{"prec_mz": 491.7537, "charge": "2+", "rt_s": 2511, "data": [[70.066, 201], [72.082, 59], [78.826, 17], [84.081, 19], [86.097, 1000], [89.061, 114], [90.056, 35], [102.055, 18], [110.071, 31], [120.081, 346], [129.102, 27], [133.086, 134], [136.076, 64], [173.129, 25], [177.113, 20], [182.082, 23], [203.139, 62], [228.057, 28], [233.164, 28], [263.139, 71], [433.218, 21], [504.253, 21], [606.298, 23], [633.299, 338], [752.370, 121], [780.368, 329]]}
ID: RFEAEFLA
Conf.: secure, 98%
Modifications: none; Chemical formula: C46H67N11O13; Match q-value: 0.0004; Neutral mass: 981.493 Da; Peptide ends: one end was not made by the enzyme; Stretches of unproven order: R1-E3
Assigned peaks: 86.097 is imm. L/I; 90.056 is y1; 102.055 is imm. E; 120.081 is imm. F; 203.139 is y2; 433.218 is b3; 504.253 is b4; 633.299 is b5; 752.370 is a6; 780.368 is b6

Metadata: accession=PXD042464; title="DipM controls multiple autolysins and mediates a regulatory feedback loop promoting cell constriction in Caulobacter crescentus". Biological source: Caulobacter vibrioides. The sample: strain: NA1000 derivative; material: cells; extract: anti-FLAG co-immunoprecipitation after formaldehyde crosslinking. The proteins underwent trypsin digestion. Fragmentation by HCD; spectra measured on Q Exactive Plus.